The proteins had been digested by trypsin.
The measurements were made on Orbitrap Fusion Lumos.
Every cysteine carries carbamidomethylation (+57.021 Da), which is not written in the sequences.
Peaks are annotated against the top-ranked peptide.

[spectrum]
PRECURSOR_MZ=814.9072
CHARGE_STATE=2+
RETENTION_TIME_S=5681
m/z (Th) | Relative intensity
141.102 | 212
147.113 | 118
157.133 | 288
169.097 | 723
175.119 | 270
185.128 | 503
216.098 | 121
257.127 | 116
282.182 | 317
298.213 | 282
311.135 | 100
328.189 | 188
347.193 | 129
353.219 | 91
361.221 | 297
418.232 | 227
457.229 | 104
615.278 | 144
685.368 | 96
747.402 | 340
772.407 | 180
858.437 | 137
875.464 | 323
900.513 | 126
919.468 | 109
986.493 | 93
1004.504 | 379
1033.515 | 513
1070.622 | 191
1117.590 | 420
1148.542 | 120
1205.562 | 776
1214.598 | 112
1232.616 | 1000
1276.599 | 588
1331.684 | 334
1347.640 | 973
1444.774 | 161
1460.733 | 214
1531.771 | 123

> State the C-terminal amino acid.
R = arginine.

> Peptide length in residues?
A total of 15 residues.

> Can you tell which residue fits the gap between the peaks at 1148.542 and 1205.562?
They sit 57.020 apart, and that matches glycine (G) (residue mass 57.021).

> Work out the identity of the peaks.
175.119 = y1+ +R; 685.368 = y5+; 772.407 = y6+ +S; 919.468 = y7+ +F; 1033.515 = y8+ +N; 1148.542 = y9+ +D; 1205.562 = y10+ +G; 1276.599 = y11+ +A; 1347.640 = y12+ +A; 1460.733 = y13+ +I; 1531.771 = y14+ +A; 169.097 = b2+ +PA; 282.182 = b3+ +I; 353.219 = b4+ +A; 141.102 = a2+; 157.133 = AI-CO internal; 185.128 = AI internal

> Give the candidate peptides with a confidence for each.
PAIAAGDNFSSYIFR
Assignment confidence: confident
Next best: none

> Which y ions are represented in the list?
y1, y5, y6, y7, y8, y9, y10, y11, y12, y13 and y14.

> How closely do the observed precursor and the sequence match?
By calculation the m/z is 814.9070, which means an error of +0.2 ppm.

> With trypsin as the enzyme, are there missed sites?
No missed cleavages.